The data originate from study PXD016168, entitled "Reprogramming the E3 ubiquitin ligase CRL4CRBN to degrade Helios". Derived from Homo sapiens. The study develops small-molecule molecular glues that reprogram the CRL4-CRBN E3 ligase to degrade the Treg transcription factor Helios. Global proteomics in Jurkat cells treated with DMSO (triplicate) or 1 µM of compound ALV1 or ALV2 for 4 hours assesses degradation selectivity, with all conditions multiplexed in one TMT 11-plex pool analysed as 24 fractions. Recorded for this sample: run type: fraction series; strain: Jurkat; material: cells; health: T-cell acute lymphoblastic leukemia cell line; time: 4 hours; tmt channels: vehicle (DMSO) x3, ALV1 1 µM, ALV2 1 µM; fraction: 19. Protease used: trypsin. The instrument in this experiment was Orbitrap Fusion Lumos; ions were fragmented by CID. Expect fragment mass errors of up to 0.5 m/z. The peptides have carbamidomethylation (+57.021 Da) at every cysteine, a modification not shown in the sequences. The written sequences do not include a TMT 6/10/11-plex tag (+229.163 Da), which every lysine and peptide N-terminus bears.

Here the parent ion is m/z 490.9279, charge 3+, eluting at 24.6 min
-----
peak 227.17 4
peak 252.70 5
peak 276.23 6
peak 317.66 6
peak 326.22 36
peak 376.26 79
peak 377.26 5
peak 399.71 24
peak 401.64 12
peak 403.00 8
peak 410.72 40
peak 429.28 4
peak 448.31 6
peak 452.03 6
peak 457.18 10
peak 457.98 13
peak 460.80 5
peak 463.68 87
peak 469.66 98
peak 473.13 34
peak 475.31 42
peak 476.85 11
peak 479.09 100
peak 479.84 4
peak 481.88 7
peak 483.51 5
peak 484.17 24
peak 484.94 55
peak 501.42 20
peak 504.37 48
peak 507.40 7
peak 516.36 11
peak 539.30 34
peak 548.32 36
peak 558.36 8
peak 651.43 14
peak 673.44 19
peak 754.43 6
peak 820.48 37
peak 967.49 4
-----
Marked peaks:
- 252.70: y2^2
- 326.22: y3^2
- 376.26: y1
- 377.26: y1 M+1
- 399.71: y4^2
- 401.64: b6-H2O^2
- 410.72: b6^2
- 448.31: y5-H2O^2
- 457.18: y5^2
- 475.31: b7-H2O^2
- 476.85: y6-H2O^2
- 483.51: b3-H2O
- 484.17: b7^2
- 501.42: b3
- 504.37: y2
- 539.30: b8-H2O^2
- 548.32: b8^2
- 558.36: b4
- 651.43: y3
- 673.44: b5
- 820.48: b6
- 967.49: b7
Hits:
* GTIGDM[+15.9949]M[+15.9949]QK - 0.99
Mods: oxidation on M6 and oxidation on M7; Elemental formula: C55[13C]8H109N13[15N]2O20S2; Mass error: -0.3 ppm; Bonds covered: 6 of 8; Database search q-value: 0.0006; Taxon: Homo sapiens; Observed mass: 1469.762 Da; Residues whose order the peaks leave open: G1-I3